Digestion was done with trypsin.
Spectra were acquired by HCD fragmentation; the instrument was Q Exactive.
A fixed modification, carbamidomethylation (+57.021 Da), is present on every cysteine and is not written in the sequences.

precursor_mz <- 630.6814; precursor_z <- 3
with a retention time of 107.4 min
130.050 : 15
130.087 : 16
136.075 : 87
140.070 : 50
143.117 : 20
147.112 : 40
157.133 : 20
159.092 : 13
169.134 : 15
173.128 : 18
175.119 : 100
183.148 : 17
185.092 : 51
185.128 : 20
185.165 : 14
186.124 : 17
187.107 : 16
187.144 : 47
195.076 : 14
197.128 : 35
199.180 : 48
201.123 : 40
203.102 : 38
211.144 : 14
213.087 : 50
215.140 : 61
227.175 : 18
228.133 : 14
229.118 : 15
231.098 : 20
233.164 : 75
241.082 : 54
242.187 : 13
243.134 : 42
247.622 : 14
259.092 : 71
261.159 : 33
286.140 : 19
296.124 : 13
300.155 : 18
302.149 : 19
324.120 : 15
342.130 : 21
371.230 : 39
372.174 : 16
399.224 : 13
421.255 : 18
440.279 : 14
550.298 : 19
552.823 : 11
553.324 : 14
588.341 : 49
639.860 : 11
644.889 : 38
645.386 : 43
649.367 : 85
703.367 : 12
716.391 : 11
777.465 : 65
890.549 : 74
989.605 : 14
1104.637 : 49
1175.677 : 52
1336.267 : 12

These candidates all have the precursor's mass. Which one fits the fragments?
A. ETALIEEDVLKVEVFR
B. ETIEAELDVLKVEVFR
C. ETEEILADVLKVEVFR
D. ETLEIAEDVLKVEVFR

C

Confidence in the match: 99%
Fragment assignments: 175.12 y1, 421.26 y3, 550.30 y4, 649.37 y5, 777.47 y6, 890.55 y7, 989.61 y8, 1104.64 y9, 552.82 y9++, 1175.68 y10, 588.34 y10++, 644.89 y11++, 231.10 b2, 213.09 b2-H2O, 342.13 b3-H2O, 203.10 a2, 286.14 internal ADV, 300.16 internal LAD, 372.17 internal EEI, 399.22 internal LADV, 553.32 y9++ isotope, 645.39 y11++ isotope